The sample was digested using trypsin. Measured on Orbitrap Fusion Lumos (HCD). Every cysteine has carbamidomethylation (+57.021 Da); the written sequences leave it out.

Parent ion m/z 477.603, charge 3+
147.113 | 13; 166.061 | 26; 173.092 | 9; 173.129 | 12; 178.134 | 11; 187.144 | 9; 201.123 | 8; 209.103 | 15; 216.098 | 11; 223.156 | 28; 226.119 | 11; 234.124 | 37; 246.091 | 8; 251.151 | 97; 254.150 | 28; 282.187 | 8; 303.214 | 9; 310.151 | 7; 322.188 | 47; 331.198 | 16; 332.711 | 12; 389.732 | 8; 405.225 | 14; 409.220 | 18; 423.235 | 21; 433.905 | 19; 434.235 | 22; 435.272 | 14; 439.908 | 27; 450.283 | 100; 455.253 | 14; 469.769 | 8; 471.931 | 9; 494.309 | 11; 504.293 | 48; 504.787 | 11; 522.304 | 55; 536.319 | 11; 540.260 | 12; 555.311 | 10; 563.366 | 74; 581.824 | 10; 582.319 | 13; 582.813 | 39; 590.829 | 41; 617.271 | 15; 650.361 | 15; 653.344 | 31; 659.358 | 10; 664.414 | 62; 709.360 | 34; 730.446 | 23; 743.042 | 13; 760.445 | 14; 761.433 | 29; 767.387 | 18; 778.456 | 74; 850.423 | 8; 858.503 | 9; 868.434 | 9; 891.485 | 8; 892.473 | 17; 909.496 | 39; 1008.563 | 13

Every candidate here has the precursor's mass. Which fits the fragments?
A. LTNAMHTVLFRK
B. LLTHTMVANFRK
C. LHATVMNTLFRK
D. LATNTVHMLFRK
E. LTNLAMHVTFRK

C - LHATVMNTLFRK.

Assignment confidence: firm, 99%
Assignments:
147.113,y1
303.214,y2
450.283,y3
563.366,y4
282.187,y4^2
664.414,y5
332.711,y5^2
778.456,y6
389.732,y6^2
909.496,y7
455.253,y7^2
1008.563,y8
504.787,y8^2
555.311,y9^2
590.829,y10^2
659.358,y11^2
439.908,y11^3
251.151,b2
322.188,b3
423.235,b4
522.304,b5
653.344,b6
767.387,b7
868.434,b8
760.445,y6-H2O
761.433,y6-NH3
891.485,y7-H2O
892.473,y7-NH3
581.824,y10-H2O^2
582.319,y10-NH3^2
405.225,b4-H2O
504.293,b5-H2O
850.423,b8-H2O
223.156,a2
494.309,a5
471.931,precursor-NH3^3
173.092,int(AT)
173.129,int(TV-CO)
201.123,int(TV)
209.103,int(HA)
216.098,int(NT)
246.091,int(MN)
310.151,int(HAT)
409.220,int(HATV)